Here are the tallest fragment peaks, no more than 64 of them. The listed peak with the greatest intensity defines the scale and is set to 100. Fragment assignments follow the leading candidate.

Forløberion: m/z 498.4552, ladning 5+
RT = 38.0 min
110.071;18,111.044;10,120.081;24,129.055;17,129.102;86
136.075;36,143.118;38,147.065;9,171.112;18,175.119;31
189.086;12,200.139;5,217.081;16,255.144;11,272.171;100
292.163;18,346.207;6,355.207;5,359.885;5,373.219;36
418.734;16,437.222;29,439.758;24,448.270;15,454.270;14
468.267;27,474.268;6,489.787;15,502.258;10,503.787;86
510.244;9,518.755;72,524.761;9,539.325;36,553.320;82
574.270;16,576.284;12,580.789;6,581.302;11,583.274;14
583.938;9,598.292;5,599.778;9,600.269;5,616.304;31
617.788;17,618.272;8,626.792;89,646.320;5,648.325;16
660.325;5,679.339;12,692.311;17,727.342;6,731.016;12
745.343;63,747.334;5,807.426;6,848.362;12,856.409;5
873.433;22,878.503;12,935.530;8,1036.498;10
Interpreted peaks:
175.119,y1
272.171,y2
373.219,y3
502.258,y4
616.304,y5
745.343,y6
873.433,y7
437.222,y7^2
1036.498,y8
518.755,y8^2
583.274,y9^2
626.792,y10^2
692.311,y11^2
171.112,b2
878.503,b8
439.758,b8^2
503.787,b9^2
553.320,b10^2
255.144,y2-NH3
355.207,y3-H2O
598.292,y5-H2O
727.342,y6-H2O
856.409,y7-NH3
510.244,y8-NH3^2
574.270,y9-H2O^2
617.788,y10-H2O^2
618.272,y10-NH3^2
143.118,a2
189.086,ES-CO internal
217.081,ES internal
292.163,YK internal
110.071,immonium H
136.075,immonium Y
ID: AVKLESIHQVMSEYKENETPR
ID confidence: 99%
PTMs: none; Formula: C107H174N30O36S; Calculated mass: 2487.2428 Da; Error: -1.3 ppm; Explained intensity: 69%; Backbone bonds with an ion: 14 of 20; Source protein: Putative ankyrin repeat domain-containing protein 26-like protein (ANKRD26P1, Q6NSI1); Organism: Homo sapiens

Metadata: This sample is of Homo sapiens origin. Fragmentation mode: HCD.